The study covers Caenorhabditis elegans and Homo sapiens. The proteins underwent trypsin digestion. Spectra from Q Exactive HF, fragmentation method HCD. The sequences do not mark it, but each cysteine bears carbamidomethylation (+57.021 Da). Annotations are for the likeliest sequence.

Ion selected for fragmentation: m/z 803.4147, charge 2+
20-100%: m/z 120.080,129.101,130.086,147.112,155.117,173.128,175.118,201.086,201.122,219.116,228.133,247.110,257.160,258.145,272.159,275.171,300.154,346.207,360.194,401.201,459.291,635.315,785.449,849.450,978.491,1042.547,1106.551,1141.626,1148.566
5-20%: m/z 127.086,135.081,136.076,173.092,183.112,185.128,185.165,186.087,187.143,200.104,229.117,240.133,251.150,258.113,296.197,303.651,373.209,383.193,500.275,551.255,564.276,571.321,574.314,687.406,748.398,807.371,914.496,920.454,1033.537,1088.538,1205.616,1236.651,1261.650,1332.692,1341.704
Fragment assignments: y1 (175.118), y4 (564.276), y5 (635.315), y6 (748.398), y7 (849.450), y8 (978.491), y9 (1106.551), y10 (1205.616), b2 (201.122), b3 (272.159), b4 (401.201), b5 (500.275), b10 (1042.547), y5-64 (571.321), y7-64 (785.449), y8-64 (914.496), y9-18 (1088.538), y12-64 (1341.704), b2-18 (183.112), b4-18 (383.193), a2 (173.128), a4 (373.209), int(VAE) (300.154)
Candidate: TVAEVQETLAEM(ox)IR (prob. 0.90)
Modifications: oxidation on M12 | Error: +4.3 ppm | Intensity explained: 40% | Bond coverage: 10 of 13 | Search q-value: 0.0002 | Protein: Gem-associated protein 5 (GEMIN5, Q8TEQ6) | Protein's organism: Homo sapiens | Neutral mass: 1604.815 Da